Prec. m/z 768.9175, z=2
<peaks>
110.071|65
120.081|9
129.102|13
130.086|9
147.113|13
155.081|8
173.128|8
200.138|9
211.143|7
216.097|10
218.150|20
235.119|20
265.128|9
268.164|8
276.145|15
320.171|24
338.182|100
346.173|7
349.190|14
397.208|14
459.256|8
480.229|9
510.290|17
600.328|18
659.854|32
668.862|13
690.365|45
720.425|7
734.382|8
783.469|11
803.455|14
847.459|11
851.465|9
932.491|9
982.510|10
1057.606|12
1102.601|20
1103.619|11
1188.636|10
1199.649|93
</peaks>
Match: TVHPGLELPLMMAK - firm, 99%
Theoretical neutral mass: 1535.8204 Da
Intensity explained: 86%
Backbone bonds with an ion: 10 of 13
Organism: Homo sapiens
Order not fixed by the main ion series: T1-V2, G5-L6, P9-L10
Assigned peaks: 110.071: immonium H; 129.102: y1-H2O; 130.086: y1-NH3; 147.113: y1; 155.081: int PG; 173.128: a2; 200.138: y2-H2O; 211.143: int LP; 218.150: y2; 235.119: int HP; 268.164: int PGL; 320.171: b3-H2O; 338.182: b3; 349.190: y3; 397.208: int PGLE; 480.229: y4; 510.290: int PGLEL; 600.328: y11^2; 659.854: y12-H2O^2; 668.862: y12^2; 690.365: y6; 734.382: b7; 803.455: y7; 847.459: b8; 932.491: y8; 1057.606: b10; 1102.601: y10; 1188.636: b11; 1199.649: y11

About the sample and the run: The sample derives from Homo sapiens. Fragment ions were generated by HCD.